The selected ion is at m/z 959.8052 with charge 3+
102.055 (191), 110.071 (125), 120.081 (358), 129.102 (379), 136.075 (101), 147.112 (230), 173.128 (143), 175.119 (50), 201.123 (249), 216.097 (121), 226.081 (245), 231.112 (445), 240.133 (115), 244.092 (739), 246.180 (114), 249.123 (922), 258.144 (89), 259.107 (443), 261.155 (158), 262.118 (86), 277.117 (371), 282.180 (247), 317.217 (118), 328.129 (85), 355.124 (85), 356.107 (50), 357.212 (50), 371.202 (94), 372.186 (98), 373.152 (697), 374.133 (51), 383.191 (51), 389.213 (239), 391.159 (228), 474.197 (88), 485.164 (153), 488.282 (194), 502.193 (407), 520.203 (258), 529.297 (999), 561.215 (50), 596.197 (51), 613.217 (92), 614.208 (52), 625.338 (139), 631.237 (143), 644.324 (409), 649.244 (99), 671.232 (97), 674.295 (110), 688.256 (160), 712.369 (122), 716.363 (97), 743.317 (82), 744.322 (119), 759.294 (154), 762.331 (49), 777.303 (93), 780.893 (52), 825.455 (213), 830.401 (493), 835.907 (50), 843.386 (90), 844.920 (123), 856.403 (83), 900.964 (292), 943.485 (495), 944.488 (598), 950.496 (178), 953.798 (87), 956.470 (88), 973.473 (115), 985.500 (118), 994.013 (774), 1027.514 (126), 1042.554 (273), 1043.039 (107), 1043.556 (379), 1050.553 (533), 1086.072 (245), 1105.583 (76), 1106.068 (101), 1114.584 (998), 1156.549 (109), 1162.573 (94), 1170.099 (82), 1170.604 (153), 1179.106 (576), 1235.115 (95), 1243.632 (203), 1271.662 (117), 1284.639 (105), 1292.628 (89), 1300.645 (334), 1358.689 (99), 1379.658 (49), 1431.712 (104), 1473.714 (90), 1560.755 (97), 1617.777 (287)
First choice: EFNEEGALSVLQQFKESDLSHVQNK with an M+1 precursor (confidence 0.90)
Molecular formula: C125H194N34O44
Measured neutral mass: 2876.394 Da (M+1 peak)
Explained peaks: 102.055 = a1; 110.071 = imm H; 120.081 = imm F; 129.102 = y1-H2O; 147.112 = y1; 173.128 = internal LS-CO; 201.123 = internal LS; 216.097 = internal NE-CO; 226.081 = internal NE-H2O; 240.133 = internal KE-H2O; 244.092 = internal NE; 249.123 = a2; 258.144 = internal KE; 259.107 = b2-H2O; 261.155 = y2; 262.118 = internal FN; 277.117 = b2; 371.202 = y3-H2O; 372.186 = y3-NH3; 373.152 = b3-H2O; 374.133 = b3-NH3; 389.213 = y3; 391.159 = b3; 488.282 = y4; 502.193 = b4-H2O; 520.203 = b4; 625.338 = y5; 631.237 = b5-H2O; 649.244 = b5; 688.256 = b6-H2O; 712.369 = y6; 716.363 = y12++; 759.294 = b7-H2O; 777.303 = b7; 825.455 = y7; 835.907 = y14-NH3++; 900.964 = y15++; 950.496 = y16++; 953.798 = p-NH3+++; 985.500 = y17-NH3++; 994.013 = y17++; 1027.514 = y9; 1050.553 = y18++; 1086.072 = y19++; 1105.583 = y20-H2O++; 1106.068 = y20-NH3++; 1114.584 = y20++; 1156.549 = y10; 1170.099 = y21-H2O++; 1170.604 = y21-H2O++ M+1; 1179.106 = y21++; 1235.115 = y22-NH3++; 1243.632 = y22++; 1284.639 = y11; 1300.645 = y23++; 1431.712 = y12

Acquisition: Material from Homo sapiens was analysed. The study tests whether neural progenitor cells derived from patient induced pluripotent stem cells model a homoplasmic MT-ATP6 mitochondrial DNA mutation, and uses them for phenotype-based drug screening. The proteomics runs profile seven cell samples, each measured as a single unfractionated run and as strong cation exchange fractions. The sample: method: strong cation exchange fractionation; extract: strong cation exchange peptide fraction; fraction: SCX fraction X. Proteins were proteolysed with trypsin. Fragmentation = HCD.